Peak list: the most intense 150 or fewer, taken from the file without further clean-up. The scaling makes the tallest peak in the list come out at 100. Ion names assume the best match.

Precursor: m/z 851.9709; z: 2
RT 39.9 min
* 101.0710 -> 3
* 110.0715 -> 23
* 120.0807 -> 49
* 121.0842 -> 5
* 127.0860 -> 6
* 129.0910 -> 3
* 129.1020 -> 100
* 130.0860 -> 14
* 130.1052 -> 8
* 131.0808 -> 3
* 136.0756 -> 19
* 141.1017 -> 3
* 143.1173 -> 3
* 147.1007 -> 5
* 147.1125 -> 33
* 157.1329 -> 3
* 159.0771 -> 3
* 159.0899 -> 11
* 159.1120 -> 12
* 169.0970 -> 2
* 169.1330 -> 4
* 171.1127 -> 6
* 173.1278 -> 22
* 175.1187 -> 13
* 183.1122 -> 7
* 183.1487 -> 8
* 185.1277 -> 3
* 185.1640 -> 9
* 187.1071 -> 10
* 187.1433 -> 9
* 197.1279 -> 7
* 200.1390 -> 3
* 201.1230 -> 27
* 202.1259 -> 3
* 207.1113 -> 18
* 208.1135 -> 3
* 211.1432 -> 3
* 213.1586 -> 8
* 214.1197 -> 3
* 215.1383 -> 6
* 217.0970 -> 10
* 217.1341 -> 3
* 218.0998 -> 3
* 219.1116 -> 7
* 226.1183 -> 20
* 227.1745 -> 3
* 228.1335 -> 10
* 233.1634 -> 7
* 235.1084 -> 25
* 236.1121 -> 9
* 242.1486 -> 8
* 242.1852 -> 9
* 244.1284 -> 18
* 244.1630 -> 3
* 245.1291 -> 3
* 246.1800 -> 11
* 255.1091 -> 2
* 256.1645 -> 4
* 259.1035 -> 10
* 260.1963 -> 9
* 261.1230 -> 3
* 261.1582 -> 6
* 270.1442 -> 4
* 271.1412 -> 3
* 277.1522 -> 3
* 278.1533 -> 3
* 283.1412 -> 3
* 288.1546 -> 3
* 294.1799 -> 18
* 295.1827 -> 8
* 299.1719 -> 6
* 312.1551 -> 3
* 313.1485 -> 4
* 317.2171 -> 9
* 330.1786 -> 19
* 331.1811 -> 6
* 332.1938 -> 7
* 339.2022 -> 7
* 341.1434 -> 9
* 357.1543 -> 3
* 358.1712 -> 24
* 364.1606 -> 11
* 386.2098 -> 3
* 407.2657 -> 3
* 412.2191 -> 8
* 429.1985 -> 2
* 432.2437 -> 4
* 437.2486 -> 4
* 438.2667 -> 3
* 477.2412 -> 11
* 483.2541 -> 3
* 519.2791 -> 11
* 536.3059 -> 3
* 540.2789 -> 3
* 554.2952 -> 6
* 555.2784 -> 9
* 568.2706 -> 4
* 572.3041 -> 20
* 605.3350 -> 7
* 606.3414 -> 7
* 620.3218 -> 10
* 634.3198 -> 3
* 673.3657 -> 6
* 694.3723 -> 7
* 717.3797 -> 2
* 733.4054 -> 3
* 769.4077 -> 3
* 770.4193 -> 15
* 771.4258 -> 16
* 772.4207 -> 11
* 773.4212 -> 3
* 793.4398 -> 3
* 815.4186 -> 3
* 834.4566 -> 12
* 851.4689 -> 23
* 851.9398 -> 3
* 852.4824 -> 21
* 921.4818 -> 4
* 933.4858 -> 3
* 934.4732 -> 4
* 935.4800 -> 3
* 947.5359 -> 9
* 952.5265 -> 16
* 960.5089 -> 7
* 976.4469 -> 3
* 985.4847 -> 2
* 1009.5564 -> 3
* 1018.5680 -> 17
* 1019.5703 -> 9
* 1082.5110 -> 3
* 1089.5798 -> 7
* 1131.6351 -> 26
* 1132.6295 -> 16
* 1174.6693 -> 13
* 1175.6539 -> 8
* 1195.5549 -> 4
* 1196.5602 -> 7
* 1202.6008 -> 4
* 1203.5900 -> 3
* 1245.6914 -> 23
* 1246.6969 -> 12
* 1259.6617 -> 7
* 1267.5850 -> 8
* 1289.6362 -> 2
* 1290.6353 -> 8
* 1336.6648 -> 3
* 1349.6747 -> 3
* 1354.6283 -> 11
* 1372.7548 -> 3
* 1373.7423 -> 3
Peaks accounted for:
immonium Q: 101.0710
y(1)-H2O+: 129.1020
y(1)-NH3+: 130.0860
y(1)-H2O+ 13C: 130.1052
immonium Y: 136.0756
y(1)+: 147.1125
a(2)+: 187.1433
b(2)-H2O+: 197.1279
b(2)+: 215.1383
y(2)+: 246.1800
b(3)-H2O+: 312.1551
y(3)+: 317.2171
internal PIQ: 339.2022
internal DKN: 358.1712
y(4)+: 432.2437
internal PIQV: 438.2667
b(5)-H2O+: 554.2952
b(5)-NH3+: 555.2784
b(5)+: 572.3041
y(6)+: 694.3723
y(7)+: 793.4398
b(9)+: 1009.5564
y(10)+: 1131.6351
y(10)+ 13C: 1132.6295
y(11)+: 1245.6914
y(11)+ 13C: 1246.6969
Proposed peptides:
  LTDKNPIQVYVDAVK [99%]
PTMs: none | Calculated monoisotopic mass: 1701.9301 Da | Precursor mass error: -1.7 ppm | Share of listed intensity explained: 29% | Bonds covered: 9 of 14 | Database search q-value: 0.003 | Stretches of unproven order: L1-T2, D3-K4, P6-Q8, Y10-V11

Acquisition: Material from Prorocentrum donghaiense was analysed. Sample conditions: material: cells (field phytoplankton); setting: coastal sea, dinoflagellate bloom area; extract: tryptic peptides, high-pH reversed-phase fraction. Protease used: trypsin. The fragmentation method was HCD, and the measurements were made on Q Exactive HF.